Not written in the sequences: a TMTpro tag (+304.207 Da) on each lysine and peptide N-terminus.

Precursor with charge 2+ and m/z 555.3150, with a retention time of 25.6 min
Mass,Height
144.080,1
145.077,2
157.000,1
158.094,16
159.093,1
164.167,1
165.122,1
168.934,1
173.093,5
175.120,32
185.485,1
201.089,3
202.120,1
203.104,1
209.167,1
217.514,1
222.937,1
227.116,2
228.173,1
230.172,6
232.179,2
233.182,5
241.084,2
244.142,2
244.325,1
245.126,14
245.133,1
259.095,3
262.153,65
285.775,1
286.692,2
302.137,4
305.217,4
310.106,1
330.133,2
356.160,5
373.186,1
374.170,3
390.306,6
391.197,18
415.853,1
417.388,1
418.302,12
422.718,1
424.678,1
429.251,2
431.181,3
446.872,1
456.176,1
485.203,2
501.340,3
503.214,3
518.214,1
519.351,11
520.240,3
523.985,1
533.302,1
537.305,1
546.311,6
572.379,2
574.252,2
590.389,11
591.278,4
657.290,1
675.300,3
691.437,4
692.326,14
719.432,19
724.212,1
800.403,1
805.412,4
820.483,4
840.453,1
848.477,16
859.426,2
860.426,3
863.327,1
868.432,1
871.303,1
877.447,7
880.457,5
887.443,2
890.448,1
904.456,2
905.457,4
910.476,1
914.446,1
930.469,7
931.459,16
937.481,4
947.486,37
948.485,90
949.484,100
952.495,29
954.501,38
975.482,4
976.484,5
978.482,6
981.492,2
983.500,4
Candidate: ITAEESR (0.99)
Modifications: only the fixed ones
Formula: C40[13C]7H81N11[15N]2O17
Calculated monoisotopic mass: 1108.6049 Da
Explained intensity: 39%
Bond coverage: 6 of 6
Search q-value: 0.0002
Neutral mass: 1108.615 Da
Peaks accounted for: 262.153: y2; 175.120: y1; 719.432: b4; 391.197: y3; 158.094: y1-NH3; 848.477: b5; 692.326: y6; 245.126: y2-NH3; 418.302: b1; 590.389: b3; 519.351: b2; 546.311: precursor-H2O^2; 390.306: a1; 305.217: cleaved tag; 591.278: y5; 691.437: a4; 302.137: int(TAE); 820.483: a5; 675.300: y6-NH3; 374.170: y3-NH3; 431.181: int(TAEE); 520.240: y4; 503.214: y4-NH3; 501.340: b2-H2O; 574.252: y5-NH3; 572.379: b3-H2O; 330.133: int(AEE); 244.142: y2-H2O; 373.186: y3-H2O

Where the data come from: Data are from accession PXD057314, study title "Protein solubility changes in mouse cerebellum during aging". Sampled organism(s): Mus musculus. Sample conditions: run type: fraction series; material: cerebellum; fraction: 42. Protease used: trypsin. MS instrument: Orbitrap Exploris 480 | fragmentation: HCD.